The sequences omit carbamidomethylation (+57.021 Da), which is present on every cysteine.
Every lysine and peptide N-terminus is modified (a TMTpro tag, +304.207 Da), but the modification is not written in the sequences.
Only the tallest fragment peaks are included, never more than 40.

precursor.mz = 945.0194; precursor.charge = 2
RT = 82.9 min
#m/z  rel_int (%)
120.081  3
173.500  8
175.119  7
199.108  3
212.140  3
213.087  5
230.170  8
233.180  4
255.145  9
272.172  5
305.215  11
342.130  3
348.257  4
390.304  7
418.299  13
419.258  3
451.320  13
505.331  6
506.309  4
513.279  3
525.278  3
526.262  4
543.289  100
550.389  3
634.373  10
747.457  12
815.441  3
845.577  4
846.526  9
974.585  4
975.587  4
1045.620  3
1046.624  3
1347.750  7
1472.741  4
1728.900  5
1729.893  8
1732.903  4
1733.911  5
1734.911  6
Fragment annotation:
* 175.119 = y1
* 272.172 = y2
* 543.289 = y5
* 418.299 = b1
* 505.331 = b2
* 634.373 = b3
* 747.457 = b4
* 846.526 = b5
* 974.585 = b6
* 1045.620 = b7
* 255.145 = y2-NH3
* 525.278 = y5-H2O
* 526.262 = y5-NH3
* 390.304 = a1
* 213.087 = internal DP
* 305.215 = whole tag
* 975.587 = b6 isotope
* 1046.624 = b7 isotope
Shortlist:
1. LSELVQAVSDPSSPR (prob. 99%)
Precursor error: +0.8 ppm; Matched intensity: 66%; Bonds covered: 10 of 14; Neutral mass: 1888.024 Da; Stretches of unproven order: V8-D10, P11-S13

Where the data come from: The origin of the sample is Rattus norvegicus. Recorded for this sample: material: whole brain. The protease here was trypsin. Fragmentation was carried out by HCD, with Orbitrap Fusion as the instrument.